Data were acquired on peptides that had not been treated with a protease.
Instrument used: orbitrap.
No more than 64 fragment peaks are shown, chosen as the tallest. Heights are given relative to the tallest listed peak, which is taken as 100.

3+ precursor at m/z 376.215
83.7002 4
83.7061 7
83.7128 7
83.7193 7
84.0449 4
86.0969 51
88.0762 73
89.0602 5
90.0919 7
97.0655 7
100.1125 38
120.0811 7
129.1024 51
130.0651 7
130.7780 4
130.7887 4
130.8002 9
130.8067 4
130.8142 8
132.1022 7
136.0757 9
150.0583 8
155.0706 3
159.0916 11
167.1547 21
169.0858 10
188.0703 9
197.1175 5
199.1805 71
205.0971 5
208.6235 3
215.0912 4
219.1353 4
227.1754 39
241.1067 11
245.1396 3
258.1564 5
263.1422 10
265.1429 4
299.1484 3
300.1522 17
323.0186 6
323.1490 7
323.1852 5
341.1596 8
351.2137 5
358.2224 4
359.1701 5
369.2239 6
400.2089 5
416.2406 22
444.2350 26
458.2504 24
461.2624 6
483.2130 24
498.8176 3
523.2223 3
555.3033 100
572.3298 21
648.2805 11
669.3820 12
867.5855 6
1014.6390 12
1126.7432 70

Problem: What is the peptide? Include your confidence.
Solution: RTWKPPRW (0.98)

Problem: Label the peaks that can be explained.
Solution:
- W immonium, 159.0916
- y1, 205.0971
- b2, 258.1564
- internal-PPR, 351.2137
- a3, 416.2406
- b3, 444.2350
- y3, 458.2504
- y4, 555.3033
- b4, 572.3298
- b5, 669.3820

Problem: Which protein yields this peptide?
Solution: Rho GTPase-activating protein 12 (ARHGAP12, Q8IWW6), residues 291 to 298.

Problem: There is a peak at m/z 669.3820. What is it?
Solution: At m/z 669.3820 the ion is b5, which denotes the first 5 residues (RTWKP), charge 1+.